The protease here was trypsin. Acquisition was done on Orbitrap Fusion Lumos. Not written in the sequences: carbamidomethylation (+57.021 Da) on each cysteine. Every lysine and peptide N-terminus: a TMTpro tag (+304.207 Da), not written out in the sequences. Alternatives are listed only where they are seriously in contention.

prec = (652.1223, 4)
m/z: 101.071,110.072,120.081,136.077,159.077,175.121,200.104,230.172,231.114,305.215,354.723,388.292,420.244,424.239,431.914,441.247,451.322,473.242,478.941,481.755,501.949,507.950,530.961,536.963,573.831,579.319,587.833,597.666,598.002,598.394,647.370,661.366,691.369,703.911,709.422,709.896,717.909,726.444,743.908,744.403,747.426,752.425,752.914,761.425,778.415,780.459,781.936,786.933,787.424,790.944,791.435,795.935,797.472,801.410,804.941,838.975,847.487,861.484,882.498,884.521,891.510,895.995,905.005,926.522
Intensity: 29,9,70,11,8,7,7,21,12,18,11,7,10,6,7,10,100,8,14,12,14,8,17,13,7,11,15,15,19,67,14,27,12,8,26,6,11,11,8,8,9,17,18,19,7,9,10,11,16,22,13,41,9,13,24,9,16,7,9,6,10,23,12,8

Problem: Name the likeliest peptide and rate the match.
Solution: DRDRDVIFLSSLSAQFK - secure, 99%

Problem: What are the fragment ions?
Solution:
| m/z | ion |
|---|---|
| 101.071 | immonium Q |
| 120.081 | immonium F |
| 159.077 | internal-SA |
| 200.104 | internal-AQ |
| 305.215 | cleaved tag |
| 420.244 | b1 |
| 424.239 | b4++ |
| 441.247 | b8+++ |
| 451.322 | y1 |
| 473.242 | b5-NH3++ |
| 478.941 | b9+++ |
| 481.755 | b5++ |
| 507.950 | b10+++ |
| 536.963 | b11+++ |
| 579.319 | b7-NH3++ |
| 587.833 | b7++ |
| 598.394 | y2 |
| 661.366 | b8++ |
| 691.369 | b3 |
| 709.422 | y3-NH3 |
| 717.909 | b9++ |
| 726.444 | y3 |
| 752.425 | b10-H2O++ |
| 752.914 | b10-NH3++ |
| 761.425 | b10++ |
| 780.459 | y4-NH3 |
| 795.935 | b11-H2O++ |
| 804.941 | b11++ |
| 861.484 | b12++ |
| 884.521 | y5 |
| 895.995 | b13-H2O++ |
| 905.005 | b13++ |

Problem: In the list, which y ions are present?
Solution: y1, y2, y3 and y5.